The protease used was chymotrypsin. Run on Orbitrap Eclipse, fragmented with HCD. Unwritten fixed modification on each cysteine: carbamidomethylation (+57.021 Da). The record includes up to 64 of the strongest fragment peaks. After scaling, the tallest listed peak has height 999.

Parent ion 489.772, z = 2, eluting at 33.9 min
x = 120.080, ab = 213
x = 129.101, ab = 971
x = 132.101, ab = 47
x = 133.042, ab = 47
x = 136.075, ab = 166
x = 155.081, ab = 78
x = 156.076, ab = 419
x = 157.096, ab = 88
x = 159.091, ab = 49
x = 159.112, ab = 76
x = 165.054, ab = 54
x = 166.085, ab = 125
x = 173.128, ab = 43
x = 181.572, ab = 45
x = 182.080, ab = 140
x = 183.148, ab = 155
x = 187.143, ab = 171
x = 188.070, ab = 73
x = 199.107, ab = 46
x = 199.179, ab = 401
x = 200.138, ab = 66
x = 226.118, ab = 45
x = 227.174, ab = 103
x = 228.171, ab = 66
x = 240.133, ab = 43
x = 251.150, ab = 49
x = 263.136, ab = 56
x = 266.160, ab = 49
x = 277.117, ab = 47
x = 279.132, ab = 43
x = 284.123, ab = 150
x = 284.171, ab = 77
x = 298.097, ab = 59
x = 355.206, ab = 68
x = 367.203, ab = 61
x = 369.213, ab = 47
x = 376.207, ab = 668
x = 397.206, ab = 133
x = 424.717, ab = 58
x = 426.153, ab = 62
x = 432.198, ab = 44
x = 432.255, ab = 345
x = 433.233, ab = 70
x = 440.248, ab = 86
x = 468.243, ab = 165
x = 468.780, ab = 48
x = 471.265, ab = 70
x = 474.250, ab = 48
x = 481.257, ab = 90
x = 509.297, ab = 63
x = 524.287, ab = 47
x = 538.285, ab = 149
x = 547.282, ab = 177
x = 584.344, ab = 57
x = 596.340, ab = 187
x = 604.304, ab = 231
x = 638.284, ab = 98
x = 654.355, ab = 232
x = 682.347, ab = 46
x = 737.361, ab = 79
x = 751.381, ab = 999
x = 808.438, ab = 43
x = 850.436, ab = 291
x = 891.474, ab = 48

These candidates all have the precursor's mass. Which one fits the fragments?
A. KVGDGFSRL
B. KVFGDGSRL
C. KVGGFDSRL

Option: B; peptide: KVFGDGSRL. Counting the matched b and y ions gives 5 for A, 7 for B and 5 for C.

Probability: 99%
Interpreted peaks: imm. F (120.080), y1 (132.101), b2 (228.171), b4 (432.255), parent-NH3^2 (481.257), b5 (547.282), b6 (604.304), y7 (751.381), y8 (850.436)